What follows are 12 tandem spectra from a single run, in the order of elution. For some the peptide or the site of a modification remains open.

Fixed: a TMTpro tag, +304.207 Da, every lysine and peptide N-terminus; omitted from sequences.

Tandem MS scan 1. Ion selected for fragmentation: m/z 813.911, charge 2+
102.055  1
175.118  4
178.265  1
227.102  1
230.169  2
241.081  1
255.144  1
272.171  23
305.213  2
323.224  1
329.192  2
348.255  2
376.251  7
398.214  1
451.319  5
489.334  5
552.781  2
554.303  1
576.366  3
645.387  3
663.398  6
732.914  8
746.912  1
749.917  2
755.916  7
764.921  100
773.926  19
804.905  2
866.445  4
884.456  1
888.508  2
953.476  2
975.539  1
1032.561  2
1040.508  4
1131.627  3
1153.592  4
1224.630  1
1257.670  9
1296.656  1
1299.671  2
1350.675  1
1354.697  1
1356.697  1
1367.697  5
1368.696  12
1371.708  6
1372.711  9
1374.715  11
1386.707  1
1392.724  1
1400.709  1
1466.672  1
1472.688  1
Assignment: ALSSPQSGVGS(ph)PR (high, 98%)
Mods: phosphorylation on S11
Monoisotopic mass: 1625.8099 Da
Order not fixed by the main ion series: P5-Q6, G10-S11
Interpreted peaks:
175.118 → y1
255.144 → y2-NH3
272.171 → y2
305.213 → whole tag
348.255 → a1
376.251 → b1
398.214 → y4-H3PO4
489.334 → b2
554.303 → y6-H3PO4
576.366 → b3
645.387 → b4-H2O
663.398 → b4
764.921 → p-H3PO4++
804.905 → p-H2O++
866.445 → y9-H3PO4
888.508 → b6
953.476 → y10-H3PO4
975.539 → b7
1032.561 → b8
1040.508 → y11-H3PO4
1131.627 → b9
1153.592 → y12-H3PO4
1257.670 → b11-H3PO4

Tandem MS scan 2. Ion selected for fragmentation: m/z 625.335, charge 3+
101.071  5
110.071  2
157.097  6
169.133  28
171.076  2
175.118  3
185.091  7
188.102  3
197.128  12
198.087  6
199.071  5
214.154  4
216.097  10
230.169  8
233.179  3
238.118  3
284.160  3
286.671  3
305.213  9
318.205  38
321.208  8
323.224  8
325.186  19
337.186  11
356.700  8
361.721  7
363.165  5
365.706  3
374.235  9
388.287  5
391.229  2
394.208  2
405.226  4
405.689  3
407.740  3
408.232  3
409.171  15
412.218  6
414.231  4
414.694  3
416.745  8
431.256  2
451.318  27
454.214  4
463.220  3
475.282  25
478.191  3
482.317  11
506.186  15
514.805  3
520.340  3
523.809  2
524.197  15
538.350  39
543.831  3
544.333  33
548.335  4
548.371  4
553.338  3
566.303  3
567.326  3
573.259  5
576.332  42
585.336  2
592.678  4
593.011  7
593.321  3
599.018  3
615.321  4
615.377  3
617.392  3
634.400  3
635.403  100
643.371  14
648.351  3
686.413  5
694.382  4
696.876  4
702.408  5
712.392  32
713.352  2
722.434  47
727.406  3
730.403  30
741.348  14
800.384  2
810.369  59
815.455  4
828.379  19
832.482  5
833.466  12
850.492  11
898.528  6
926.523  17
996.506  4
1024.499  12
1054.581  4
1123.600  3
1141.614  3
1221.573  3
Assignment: S(ph)TPASPVQSPSK (low, 55%); ST(ph)PASPVQSPSK (low, 45%)
Same sequence; the site is what is uncertain.
Interpreted peaks, taking the likeliest candidate:
101.071 → Imm-Q
157.097 → int. SP-CO
169.133 → int. PV-CO
185.091 → int. SP
188.102 → int. QS-CO
197.128 → int. PV
198.087 → int. QS-H2O
216.097 → int. QS
284.160 → int. SPV
305.213 → whole tag
318.205 → y3++
325.186 → int. PVQ
361.721 → y4++
412.218 → int. SPVQ
416.745 → y5-H2O++
451.318 → y1
475.282 → y6++
514.805 → y7-H2O++
520.340 → y2-H2O
523.809 → y7++
538.350 → y2
567.326 → y8++
573.259 → b2
592.678 → p-H3PO4+++
593.011 → p-H3PO4+++ iso1
617.392 → y3-H2O
635.403 → y3
643.371 → b4-H3PO4
713.352 → a4
722.434 → y4
730.403 → b5-H3PO4
741.348 → b4
800.384 → a5
810.369 → b5-H2O
828.379 → b5
832.482 → y5-H2O
833.466 → y5-NH3
850.492 → y5
926.523 → b7-H3PO4
996.506 → a7
1024.499 → b7
1054.581 → b8-H3PO4
1141.614 → b9-H3PO4
1221.573 → b9-H2O

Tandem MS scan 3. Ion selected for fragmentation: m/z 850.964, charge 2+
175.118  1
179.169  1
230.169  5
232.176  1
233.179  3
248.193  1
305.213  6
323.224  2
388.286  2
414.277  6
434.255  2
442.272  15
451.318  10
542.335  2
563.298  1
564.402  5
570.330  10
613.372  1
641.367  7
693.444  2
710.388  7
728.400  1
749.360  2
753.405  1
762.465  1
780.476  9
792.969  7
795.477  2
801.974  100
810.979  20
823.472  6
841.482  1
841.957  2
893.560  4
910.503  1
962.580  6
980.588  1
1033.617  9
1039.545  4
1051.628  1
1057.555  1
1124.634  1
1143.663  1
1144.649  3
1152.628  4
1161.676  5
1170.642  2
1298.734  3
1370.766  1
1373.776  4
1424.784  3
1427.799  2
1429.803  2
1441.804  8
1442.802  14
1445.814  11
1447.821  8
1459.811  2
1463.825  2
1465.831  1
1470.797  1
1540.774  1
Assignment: HQAS(ph)ISELK (medium, 70%); HQASIS(ph)ELK (very low, 25%)
Same sequence; the site is what is uncertain.
Interpreted peaks, taking the likeliest candidate:
305.213 → whole tag
414.277 → a1
442.272 → b1
451.318 → y1
542.335 → a2
564.402 → y2
570.330 → b2
613.372 → a3
641.367 → b3
693.444 → y3
710.388 → b4-H3PO4
762.465 → y4-H2O
780.476 → y4
801.974 → p-H3PO4++
823.472 → b5-H3PO4
841.957 → p-H2O++
893.560 → y5
910.503 → b6-H3PO4
962.580 → y6-H3PO4
1033.617 → y7-H3PO4
1039.545 → b7-H3PO4
1152.628 → b8-H3PO4
1161.676 → y8-H3PO4

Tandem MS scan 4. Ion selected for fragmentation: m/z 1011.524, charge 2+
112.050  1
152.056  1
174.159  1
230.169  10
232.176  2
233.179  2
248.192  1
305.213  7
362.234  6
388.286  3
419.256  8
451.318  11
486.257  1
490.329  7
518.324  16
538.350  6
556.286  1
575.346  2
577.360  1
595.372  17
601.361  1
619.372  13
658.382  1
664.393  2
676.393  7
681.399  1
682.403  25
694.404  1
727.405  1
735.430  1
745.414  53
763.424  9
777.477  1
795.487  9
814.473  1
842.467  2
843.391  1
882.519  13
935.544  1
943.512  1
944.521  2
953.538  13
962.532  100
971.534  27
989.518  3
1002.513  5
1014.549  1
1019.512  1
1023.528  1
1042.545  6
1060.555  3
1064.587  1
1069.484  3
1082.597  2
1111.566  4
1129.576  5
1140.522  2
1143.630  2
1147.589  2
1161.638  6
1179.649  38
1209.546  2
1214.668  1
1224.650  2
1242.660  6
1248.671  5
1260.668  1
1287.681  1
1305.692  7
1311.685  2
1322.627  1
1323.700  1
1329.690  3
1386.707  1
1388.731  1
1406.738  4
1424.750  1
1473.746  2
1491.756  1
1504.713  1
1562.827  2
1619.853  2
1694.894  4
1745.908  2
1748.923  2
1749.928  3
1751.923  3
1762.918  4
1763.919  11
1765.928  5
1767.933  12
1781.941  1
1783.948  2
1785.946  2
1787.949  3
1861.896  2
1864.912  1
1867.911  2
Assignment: GGVTGS(ph)PEASISGSK (high, 99%)
Mods: phosphorylation on S6
Monoisotopic mass: 2021.0327 Da
Order not fixed by the main ion series: none
Interpreted peaks:
305.213 → whole tag
362.234 → b1
419.256 → b2
451.318 → y1
490.329 → a3
518.324 → b3
538.350 → y2
577.360 → y3-H2O
595.372 → y3
601.361 → b4-H2O
619.372 → b4
658.382 → b5-H2O
664.393 → y4-H2O
676.393 → b5
682.403 → y4
745.414 → b6-H3PO4
777.477 → y5-H2O
795.487 → y5
842.467 → b7-H3PO4
843.391 → b6
882.519 → y6
935.544 → y7-H2O
962.532 → p-H3PO4++
1002.513 → p-H2O++
1042.545 → b9-H3PO4
1064.587 → y8-H2O
1069.484 → b8
1082.597 → y8
1129.576 → b10-H3PO4
1140.522 → b9
1161.638 → y9-H2O
1179.649 → y9
1209.546 → b10-H2O
1242.660 → b11-H3PO4
1248.671 → y10-H3PO4
1305.692 → y11-H3PO4
1322.627 → b11-H2O
1329.690 → b12-H3PO4
1386.707 → b13-H3PO4
1406.738 → y12-H3PO4
1473.746 → b14-H3PO4
1504.713 → y12
1562.827 → y14-H3PO4

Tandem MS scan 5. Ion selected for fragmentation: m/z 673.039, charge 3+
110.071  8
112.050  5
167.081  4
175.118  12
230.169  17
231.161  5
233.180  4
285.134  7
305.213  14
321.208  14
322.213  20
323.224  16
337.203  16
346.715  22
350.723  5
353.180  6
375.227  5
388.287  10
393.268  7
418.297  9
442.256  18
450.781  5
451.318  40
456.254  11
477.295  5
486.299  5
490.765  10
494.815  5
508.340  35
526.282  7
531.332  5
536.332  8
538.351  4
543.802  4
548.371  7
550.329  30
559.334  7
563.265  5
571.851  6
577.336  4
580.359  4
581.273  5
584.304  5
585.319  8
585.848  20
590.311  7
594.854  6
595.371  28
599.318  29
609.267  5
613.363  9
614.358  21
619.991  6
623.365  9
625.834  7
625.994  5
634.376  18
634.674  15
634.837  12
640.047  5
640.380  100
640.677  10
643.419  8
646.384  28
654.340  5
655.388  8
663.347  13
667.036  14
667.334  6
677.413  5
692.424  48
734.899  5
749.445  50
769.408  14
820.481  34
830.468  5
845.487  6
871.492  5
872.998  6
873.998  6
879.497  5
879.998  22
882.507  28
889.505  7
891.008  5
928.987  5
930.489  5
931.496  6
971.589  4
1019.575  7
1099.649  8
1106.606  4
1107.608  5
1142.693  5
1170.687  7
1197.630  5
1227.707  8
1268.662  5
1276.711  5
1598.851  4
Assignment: RLS(ph)GLSAQAGPSGK (high, 98%)
Mods: phosphorylation on S3
Monoisotopic mass: 2016.1014 Da
Order not fixed by the main ion series: L2-S3, G4-L5, A7-Q8
Interpreted peaks:
231.161 → b1++
305.213 → whole tag
322.213 → b3-H3PO4++
346.715 → y4++
350.723 → b4-H3PO4++
375.227 → y5++
450.781 → b6-H3PO4++
451.318 → y1
456.254 → b5++
486.299 → b7-H3PO4++
490.765 → b6-H2O++
508.340 → y2
526.282 → b7-H2O++
550.329 → b8-H3PO4++
585.848 → b9-H3PO4++
590.311 → b8-H2O++
595.371 → y3
599.318 → b8++
614.358 → b10-H3PO4++
625.834 → b9-H2O++
634.837 → b9++
640.380 → p-H3PO4+++
643.419 → b3-H3PO4
654.340 → b10-H2O++
663.347 → b10++
667.036 → p-H2O+++
692.424 → y4
749.445 → y5
820.481 → y6
971.589 → b7-H3PO4
1019.575 → y8
1099.649 → b8-H3PO4
1106.606 → y9
1107.608 → y9 iso1
1170.687 → b9-H3PO4
1197.630 → b8
1227.707 → b10-H3PO4
1268.662 → b9
1276.711 → y11

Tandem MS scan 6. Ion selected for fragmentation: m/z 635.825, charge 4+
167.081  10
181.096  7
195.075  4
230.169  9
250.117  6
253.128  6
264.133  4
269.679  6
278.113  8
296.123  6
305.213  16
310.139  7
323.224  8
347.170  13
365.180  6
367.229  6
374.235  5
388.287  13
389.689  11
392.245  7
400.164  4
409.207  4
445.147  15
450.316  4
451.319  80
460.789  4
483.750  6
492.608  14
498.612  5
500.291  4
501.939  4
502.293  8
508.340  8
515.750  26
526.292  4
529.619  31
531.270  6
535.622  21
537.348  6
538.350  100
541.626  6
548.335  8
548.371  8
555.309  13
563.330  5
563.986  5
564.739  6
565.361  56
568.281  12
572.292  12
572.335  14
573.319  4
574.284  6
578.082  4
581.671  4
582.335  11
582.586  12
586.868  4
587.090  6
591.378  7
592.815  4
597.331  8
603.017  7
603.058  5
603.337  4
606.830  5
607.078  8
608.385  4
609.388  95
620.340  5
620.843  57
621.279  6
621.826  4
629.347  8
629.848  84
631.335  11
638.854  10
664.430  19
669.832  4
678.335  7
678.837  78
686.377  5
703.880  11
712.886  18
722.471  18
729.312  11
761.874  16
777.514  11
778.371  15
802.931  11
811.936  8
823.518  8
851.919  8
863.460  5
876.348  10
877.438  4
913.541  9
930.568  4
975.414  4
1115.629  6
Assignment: SYS(ph)SKDPS(ph)PTLASK (low, 60%); SYSS(ph)KDPS(ph)PTLASK (very low, 35%)
Same sequence; the site is what is uncertain.
Interpreted peaks, taking the likeliest candidate:
269.679 → y2++
305.213 → whole tag
392.245 → b1
451.319 → y1
460.789 → y6++
538.350 → y2
548.335 → int. KD
555.309 → b2
572.335 → b5-H3PO4++
591.378 → y3-H2O
592.815 → y8++
609.388 → y3
629.848 → b6-H3PO4++
669.832 → b6-H2O++
678.837 → b6++
722.471 → y4
761.874 → b8-H3PO4++
823.518 → y5

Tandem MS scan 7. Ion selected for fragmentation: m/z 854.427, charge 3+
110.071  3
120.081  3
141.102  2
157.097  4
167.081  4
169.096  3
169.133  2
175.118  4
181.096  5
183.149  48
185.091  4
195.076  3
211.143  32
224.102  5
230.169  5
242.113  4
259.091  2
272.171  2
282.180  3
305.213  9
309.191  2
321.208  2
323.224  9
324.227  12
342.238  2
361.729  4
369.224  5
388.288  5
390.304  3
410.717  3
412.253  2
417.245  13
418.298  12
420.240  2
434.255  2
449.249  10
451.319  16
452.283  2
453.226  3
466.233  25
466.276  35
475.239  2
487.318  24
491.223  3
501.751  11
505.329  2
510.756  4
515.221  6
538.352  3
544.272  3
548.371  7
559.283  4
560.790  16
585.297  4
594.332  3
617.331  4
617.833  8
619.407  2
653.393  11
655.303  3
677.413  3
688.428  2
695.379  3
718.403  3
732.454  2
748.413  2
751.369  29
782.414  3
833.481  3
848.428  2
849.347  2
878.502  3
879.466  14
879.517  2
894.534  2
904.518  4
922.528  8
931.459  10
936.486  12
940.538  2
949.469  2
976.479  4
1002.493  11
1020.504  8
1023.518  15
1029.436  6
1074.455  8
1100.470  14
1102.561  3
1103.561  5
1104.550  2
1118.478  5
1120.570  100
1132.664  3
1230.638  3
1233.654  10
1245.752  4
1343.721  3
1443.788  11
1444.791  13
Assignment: LS(ph)PS(ph)PTAPILPSGPSTQPPPR (high, 99%)
Mods: phosphorylation on S2 and phosphorylation on S4
Monoisotopic mass: 2560.2664 Da
Order not fixed by the main ion series: P3-S4, P5-A7, P8-I9
Interpreted peaks:
141.102 → int. AP-CO
157.097 → int. PS-CO
167.081 → int. PS-H2O
169.096 → int. AP
175.118 → y1
183.149 → int. PI-CO
185.091 → int. PS
211.143 → int. PI
224.102 → int. PSG-H2O
242.113 → int. PSG
272.171 → y2
282.180 → int. API
305.213 → whole tag
324.227 → int. PIL
369.224 → y3
390.304 → a1
418.298 → b1
449.249 → y4-NH3
466.276 → y4
487.318 → b2-H3PO4
560.790 → y11++
585.297 → b2
594.332 → y5
617.331 → y12++
695.379 → y6
751.369 → b4-H3PO4
782.414 → y7
848.428 → p-H2O+++
849.347 → b4
879.466 → y8
931.459 → y18-H2O++
936.486 → y9
949.469 → b6-H3PO4
1020.504 → b7-H3PO4
1023.518 → y10
1029.436 → b6-H2O
1100.470 → b7-H2O
1102.561 → y11-H2O
1118.478 → b7
1120.570 → y11
1230.638 → b9-H3PO4
1233.654 → y12
1343.721 → b10-H3PO4
1443.788 → y14
1444.791 → y14 iso1

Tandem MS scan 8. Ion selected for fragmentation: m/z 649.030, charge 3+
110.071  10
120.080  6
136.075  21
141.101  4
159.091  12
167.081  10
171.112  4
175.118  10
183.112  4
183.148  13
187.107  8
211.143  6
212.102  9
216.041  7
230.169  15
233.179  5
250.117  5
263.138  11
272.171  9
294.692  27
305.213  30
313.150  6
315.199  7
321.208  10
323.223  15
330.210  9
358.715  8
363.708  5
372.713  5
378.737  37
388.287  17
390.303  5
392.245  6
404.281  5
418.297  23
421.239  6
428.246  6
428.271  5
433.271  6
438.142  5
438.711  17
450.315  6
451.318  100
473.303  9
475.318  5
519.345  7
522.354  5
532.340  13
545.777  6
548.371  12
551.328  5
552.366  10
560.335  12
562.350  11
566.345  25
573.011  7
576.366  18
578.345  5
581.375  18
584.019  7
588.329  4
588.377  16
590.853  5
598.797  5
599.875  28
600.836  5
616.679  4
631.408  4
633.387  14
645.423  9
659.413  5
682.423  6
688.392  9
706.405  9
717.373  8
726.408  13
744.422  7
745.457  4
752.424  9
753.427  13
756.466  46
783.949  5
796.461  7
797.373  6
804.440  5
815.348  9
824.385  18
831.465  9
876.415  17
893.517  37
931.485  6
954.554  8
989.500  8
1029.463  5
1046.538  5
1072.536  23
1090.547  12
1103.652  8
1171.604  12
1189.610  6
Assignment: ITNY(ph)LTVPAHK (high, 99%)
Mods: phosphorylation on Y4
Monoisotopic mass: 1944.0731 Da
Order not fixed by the main ion series: none
Interpreted peaks:
110.071 → Imm-H
136.075 → Imm-Y
216.041 → Imm-Y(ph)
294.692 → y2++
305.213 → whole tag
330.210 → y3++
378.737 → y4++
390.303 → a1
418.297 → b1
428.271 → y5++
451.318 → y1
519.345 → b2
588.377 → y2
633.387 → b3
659.413 → y3
756.466 → y4
876.415 → b4
989.500 → b5
1072.536 → b6-H2O
1090.547 → b6
1171.604 → b7-H2O
1189.610 → b7

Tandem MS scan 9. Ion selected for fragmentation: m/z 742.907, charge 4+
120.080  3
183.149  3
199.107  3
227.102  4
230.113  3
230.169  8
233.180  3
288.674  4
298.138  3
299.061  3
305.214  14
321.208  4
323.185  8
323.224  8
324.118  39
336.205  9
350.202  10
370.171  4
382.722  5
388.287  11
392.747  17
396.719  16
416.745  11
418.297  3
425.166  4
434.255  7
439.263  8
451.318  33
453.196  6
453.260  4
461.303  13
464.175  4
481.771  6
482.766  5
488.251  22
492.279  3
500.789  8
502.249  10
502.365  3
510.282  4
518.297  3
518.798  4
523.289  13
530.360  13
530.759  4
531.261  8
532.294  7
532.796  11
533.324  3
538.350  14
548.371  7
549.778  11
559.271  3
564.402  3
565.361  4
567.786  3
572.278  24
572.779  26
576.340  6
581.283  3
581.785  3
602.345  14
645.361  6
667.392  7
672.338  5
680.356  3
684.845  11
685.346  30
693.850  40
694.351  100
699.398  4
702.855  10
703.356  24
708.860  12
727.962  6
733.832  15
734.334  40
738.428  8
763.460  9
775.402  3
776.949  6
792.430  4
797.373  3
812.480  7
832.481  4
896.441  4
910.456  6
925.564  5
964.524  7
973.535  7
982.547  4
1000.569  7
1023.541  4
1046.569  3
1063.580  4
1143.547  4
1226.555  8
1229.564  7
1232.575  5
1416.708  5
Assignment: EVS(ph)PLLPKPPEEPEAESK (high, 98%)
Mods: phosphorylation on S3
Monoisotopic mass: 2967.6028 Da
Order not fixed by the main ion series: S3-P4, P7-K8, P9-E12, P13-E14
Interpreted peaks:
305.214 → whole tag
434.255 → b1
451.318 → y1
482.766 → y6++
533.324 → b2
538.350 → y2
602.345 → b3-H3PO4
667.392 → y3
699.398 → b4-H3PO4
708.860 → y10++
727.962 → b8-H3PO4++
738.428 → y4
776.949 → b8++
797.373 → b4
812.480 → b5-H3PO4
910.456 → b5
925.564 → b6-H3PO4
964.524 → y6
973.535 → y12++
1023.541 → b6
1416.708 → y10

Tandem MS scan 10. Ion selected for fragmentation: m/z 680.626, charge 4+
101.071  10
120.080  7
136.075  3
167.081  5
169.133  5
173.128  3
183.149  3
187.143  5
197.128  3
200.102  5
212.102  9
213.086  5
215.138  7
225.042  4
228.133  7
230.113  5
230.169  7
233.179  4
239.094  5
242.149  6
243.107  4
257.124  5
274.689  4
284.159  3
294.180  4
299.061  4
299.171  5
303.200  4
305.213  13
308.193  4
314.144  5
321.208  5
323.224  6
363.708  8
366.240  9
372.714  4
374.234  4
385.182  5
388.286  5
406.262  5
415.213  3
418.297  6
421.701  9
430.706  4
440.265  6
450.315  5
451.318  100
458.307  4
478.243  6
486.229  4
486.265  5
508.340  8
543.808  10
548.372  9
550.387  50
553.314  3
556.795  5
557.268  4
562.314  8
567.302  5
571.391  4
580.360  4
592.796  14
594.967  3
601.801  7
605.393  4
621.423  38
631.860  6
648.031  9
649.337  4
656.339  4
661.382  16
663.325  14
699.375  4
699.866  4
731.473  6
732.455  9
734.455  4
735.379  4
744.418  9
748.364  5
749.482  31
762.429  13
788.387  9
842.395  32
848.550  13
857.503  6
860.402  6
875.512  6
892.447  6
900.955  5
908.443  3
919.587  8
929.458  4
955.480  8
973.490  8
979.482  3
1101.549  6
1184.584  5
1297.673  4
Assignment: TSS(ph)VTLQTITAQNAAVQAVK (low, 55%); TS(ph)SVTLQTITAQNAAVQAVK (low, 40%)
Same sequence; the site is what is uncertain.
Interpreted peaks, taking the likeliest candidate:
101.071 → Imm-Q
187.143 → int. TL-CO
197.128 → int. TL-H2O
200.102 → int. AQ
212.102 → int. QT-H2O
215.138 → int. TL
228.133 → int. VQ
230.113 → int. QT
242.149 → int. LQ
243.107 → int. QN
257.124 → int. NAA
299.171 → int. AVQ
305.213 → whole tag
314.144 → int. AQN
385.182 → int. AQNA
406.262 → b1
451.318 → y1
550.387 → y2
562.314 → b3-H3PO4
621.423 → y3
661.382 → b4-H3PO4
731.473 → y4-H2O
732.455 → y4-NH3
749.482 → y4
762.429 → b5-H3PO4
842.395 → b5-H2O
848.550 → y5
860.402 → b5
875.512 → b6-H3PO4
919.587 → y6
955.480 → b6-H2O
973.490 → b6
1101.549 → b7
1184.584 → b8-H2O
1297.673 → b9-H2O

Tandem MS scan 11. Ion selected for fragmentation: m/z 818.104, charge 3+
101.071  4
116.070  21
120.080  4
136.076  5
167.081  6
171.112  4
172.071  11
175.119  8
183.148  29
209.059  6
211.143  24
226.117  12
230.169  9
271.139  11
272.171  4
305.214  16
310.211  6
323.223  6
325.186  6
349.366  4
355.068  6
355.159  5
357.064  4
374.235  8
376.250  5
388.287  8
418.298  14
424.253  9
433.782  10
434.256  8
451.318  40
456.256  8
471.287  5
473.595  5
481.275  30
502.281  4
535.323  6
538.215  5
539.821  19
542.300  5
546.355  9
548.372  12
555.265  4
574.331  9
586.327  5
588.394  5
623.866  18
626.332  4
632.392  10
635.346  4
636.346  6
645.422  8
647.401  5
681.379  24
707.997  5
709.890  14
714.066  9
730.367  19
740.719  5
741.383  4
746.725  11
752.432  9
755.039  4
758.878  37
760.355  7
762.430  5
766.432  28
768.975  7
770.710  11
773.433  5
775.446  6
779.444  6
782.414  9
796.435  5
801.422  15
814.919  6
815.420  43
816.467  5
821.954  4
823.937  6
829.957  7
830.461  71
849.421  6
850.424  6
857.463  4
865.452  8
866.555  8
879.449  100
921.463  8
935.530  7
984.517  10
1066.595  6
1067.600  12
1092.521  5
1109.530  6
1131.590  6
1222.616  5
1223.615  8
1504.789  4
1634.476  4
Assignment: EKPDS(ph)VDGLQPLVNGVP (high, 99%)
Mods: phosphorylation on S5
Monoisotopic mass: 2451.2908 Da
Order not fixed by the main ion series: P3-D4, S5-D7, P11-L12, V13-V16
Interpreted peaks:
101.071 → Imm-Q
116.070 → y1
171.112 → int. GL
172.071 → int. NG
183.148 → int. PL-CO
211.143 → int. PL
226.117 → int. QP
271.139 → int. VNG
305.214 → whole tag
310.211 → int. PLV
424.253 → int. PLVN
433.782 → b2++
434.256 → b1
481.275 → int. PLVNG
539.821 → b4++
574.331 → b5-H3PO4++
623.866 → b6-H3PO4++
681.379 → b7-H3PO4++
709.890 → b8-H3PO4++
730.367 → b7++
758.878 → b8++
766.432 → b9-H3PO4++
815.420 → b9++
830.461 → b10-H3PO4++
866.555 → b2
879.449 → b10++
935.530 → b12-H3PO4++
984.517 → b12++

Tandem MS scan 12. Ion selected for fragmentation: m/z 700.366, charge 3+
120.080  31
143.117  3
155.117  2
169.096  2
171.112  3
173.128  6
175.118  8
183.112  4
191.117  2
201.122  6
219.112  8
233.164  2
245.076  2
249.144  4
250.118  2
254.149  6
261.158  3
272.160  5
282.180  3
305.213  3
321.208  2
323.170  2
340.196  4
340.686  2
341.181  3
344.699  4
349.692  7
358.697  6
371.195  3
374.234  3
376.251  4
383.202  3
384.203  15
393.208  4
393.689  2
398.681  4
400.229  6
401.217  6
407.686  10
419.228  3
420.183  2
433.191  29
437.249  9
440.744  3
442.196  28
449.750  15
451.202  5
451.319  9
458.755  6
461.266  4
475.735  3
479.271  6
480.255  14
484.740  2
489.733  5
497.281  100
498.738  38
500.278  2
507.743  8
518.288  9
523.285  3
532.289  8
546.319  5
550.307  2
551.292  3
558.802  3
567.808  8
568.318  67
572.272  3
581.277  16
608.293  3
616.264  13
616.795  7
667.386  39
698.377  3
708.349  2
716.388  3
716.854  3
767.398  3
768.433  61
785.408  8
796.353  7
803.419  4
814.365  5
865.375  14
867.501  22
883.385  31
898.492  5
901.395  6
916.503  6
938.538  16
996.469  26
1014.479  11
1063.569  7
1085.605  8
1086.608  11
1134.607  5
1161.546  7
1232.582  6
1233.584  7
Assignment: S(ph)SGPTSLFAVTVAPPGAR (medium, 75%); SS(ph)GPTSLFAVTVAPPGAR (very low, 20%)
Same sequence; the site is what is uncertain.
Interpreted peaks, taking the likeliest candidate:
120.080 → Imm-F
143.117 → int. AV-CO
169.096 → int. AP
171.112 → int. AV
173.128 → int. SL-CO
175.118 → y1
183.112 → int. SL-H2O
191.117 → int. FA-CO
201.122 → int. SL
219.112 → int. FA
233.164 → int. LF-CO
249.144 → y5++
254.149 → int. AVT-H2O
261.158 → int. LF
272.160 → int. AVT
305.213 → whole tag
323.170 → int. APPG
383.202 → y4-NH3
400.229 → y4
419.228 → int. SLFA
461.266 → b2-H3PO4
480.255 → y5-NH3
497.281 → y5
518.288 → b3-H3PO4
551.292 → y6-NH3
568.318 → y6
616.264 → b3
667.386 → y7
716.388 → b5-H3PO4
768.433 → y8
796.353 → b5-H2O
803.419 → b6-H3PO4
814.365 → b5
867.501 → y9
883.385 → b6-H2O
901.395 → b6
916.503 → b7-H3PO4
938.538 → y10
996.469 → b7-H2O
1014.479 → b7
1063.569 → b8-H3PO4
1085.605 → y11
1086.608 → y11 iso1
1134.607 → b9-H3PO4
1161.546 → b8
1232.582 → b9
1233.584 → b9 iso1

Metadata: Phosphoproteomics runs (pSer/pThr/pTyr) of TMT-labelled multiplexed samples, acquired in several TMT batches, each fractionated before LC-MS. Sample details: fraction: 1. Proteins were subjected to digestion with trypsin. Fragmentation mode: HCD.